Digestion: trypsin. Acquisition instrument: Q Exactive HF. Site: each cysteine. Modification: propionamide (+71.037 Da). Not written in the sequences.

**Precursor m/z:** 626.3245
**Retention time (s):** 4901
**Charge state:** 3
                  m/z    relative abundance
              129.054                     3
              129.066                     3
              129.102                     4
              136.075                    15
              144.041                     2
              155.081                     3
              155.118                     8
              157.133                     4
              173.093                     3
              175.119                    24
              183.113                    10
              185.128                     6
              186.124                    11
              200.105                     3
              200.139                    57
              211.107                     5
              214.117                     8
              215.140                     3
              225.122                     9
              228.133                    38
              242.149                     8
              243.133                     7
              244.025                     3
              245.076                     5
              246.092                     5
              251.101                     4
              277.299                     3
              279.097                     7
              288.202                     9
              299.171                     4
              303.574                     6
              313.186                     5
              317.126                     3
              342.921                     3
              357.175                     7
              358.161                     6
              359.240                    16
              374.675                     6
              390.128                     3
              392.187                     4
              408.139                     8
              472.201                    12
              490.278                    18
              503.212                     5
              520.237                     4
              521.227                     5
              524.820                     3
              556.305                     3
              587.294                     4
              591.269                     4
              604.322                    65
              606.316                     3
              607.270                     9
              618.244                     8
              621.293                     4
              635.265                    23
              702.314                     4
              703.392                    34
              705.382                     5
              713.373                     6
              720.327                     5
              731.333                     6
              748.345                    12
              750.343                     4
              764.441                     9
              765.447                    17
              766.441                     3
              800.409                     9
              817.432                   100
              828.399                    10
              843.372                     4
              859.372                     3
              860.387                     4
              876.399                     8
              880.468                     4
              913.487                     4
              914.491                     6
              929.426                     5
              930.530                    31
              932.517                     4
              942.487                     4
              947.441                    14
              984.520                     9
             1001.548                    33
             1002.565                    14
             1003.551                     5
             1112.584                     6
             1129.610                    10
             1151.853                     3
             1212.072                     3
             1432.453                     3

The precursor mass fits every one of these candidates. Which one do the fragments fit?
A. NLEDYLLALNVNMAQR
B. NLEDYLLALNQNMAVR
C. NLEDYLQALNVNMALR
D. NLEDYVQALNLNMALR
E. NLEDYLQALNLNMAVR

Candidate C, NLEDYLQALNVNMALR. Count of matched b and y ions: 8 for A, 8 for B, 16 for C, 10 for D and 13 for E.

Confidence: 0.99
Marked peaks:
y1	175.12
y2	288.20
y3	359.24
y4	490.28
y5	604.32
y6	703.39
y7	817.43
y9	1001.55
y10	1129.61
b2	228.13
b3	357.18
b4	472.20
b5	635.27
b6	748.35
b7	876.40
b8	947.44
y5-NH3	587.29
y7-NH3	800.41
y8-NH3	913.49
y9-NH3	984.52
y10-NH3	1112.58
b2-NH3	211.11
b5-NH3	618.24
b6-NH3	731.33
b7-NH3	859.37
b8-H2O	929.43
a2	200.14
a5	607.27
internal AL-CO	157.13
internal AL	185.13
internal NV-CO	186.12
internal NV	214.12
internal LE-CO	215.14
internal LE-H2O	225.12
internal LQ	242.15
internal LE	243.13
internal ED	245.08
internal NM	246.09
internal DY-CO	251.10
internal DY	279.10
internal ALN	299.17
internal LQA	313.19
internal NMA	317.13
internal LED	358.16
internal EDY-H2O	390.13
internal EDY	408.14
internal DYLQ	520.24
imm Y	136.08